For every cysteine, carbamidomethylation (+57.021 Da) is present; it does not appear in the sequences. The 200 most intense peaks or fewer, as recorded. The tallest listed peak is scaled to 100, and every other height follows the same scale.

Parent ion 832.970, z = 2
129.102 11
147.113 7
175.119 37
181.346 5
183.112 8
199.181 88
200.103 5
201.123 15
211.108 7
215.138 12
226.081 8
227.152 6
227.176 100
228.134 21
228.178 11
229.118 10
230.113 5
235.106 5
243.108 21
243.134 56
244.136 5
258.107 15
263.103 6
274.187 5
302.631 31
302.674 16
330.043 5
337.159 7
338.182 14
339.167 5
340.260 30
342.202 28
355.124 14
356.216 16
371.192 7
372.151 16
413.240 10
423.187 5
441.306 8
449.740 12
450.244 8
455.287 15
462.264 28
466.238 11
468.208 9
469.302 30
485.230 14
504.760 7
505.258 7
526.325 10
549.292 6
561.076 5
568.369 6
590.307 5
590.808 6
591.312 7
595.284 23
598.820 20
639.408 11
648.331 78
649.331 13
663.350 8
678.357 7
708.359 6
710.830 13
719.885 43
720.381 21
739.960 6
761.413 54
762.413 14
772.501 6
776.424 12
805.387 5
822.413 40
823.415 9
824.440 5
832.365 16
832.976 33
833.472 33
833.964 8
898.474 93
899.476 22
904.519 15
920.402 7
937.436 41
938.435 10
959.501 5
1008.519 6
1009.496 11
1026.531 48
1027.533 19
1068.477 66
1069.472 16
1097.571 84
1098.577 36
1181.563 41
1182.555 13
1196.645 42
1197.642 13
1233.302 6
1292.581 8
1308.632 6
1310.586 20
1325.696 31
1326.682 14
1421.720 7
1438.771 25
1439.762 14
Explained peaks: y1+ +R at 175.119 | y2+ +V at 274.187 | y4+ +ST at 462.264 | y5+ +E at 591.312 | y6+ +G at 648.331 | y7+ +L at 761.413 | y8+ +H at 898.474 | y8++ at 449.740 | y9+ +Q at 1026.531 | y10+ +A at 1097.571 | y10++ at 549.292 | y11+ +V at 1196.645 | y11++ at 598.820 | y12+ +E at 1325.696 | y12++ at 663.350 | y13+ +L at 1438.771 | y13++ at 719.885 | y14++ +I at 776.424 | b2+ +LI at 227.176 | b3+ +L at 340.260 | b4+ +E at 469.302 | b5+ +V at 568.369 | b6+ +A at 639.408 | b8+ +QH at 904.519 | y9-H2O+ at 1008.519 | y9-NH3+ at 1009.496 | y9-H2O++ at 504.760 | y11-NH3++ at 590.307 | a2+ at 199.181 | a4+ at 441.306 | int. TV-H2O at 183.112 | int. AQ at 200.103 | int. TV at 201.123 | int. EV-H2O at 211.108 | int. LE-CO at 215.138 | int. EV at 229.118 | int. LE at 243.134 | int. LEV at 342.202 | int. ILE at 356.216 | int. LEVA at 413.240 | int. AQHL at 450.244 | int. ILEV at 455.287 | b2+ iso1 at 228.178 | int. LE iso1 at 244.136 | y9-H2O++ iso1 at 505.258 | y11-NH3++ iso1 at 590.808 | y6+ iso1 at 649.331 | y13++ iso1 at 720.381 | y7+ iso1 at 762.413 | y8+ iso1 at 899.476 | y9+ iso1 at 1027.533 | y10+ iso1 at 1098.577 | y11+ iso1 at 1197.642 | y13+ iso1 at 1439.762
Best hit: LILEVAQHLGESTVR
Certainty: high
Competing matches: nothing close
Mods: none
Calculated monoisotopic mass: 1663.9257 Da
Bond coverage: 13 of 14
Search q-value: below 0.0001
Taxon: Echinococcus multilocularis

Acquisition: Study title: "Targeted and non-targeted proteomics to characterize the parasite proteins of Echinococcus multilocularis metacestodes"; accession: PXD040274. The sample was prepared from Echinococcus multilocularis. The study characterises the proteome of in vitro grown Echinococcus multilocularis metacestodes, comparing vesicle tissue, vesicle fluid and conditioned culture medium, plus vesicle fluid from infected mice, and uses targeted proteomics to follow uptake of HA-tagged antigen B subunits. Recorded for this sample: material: metacestode vesicle tissue; method: nanoLC C18, Q Exactive, data-dependent label-free. Enzyme: trypsin. Method used for fragmentation: HCD.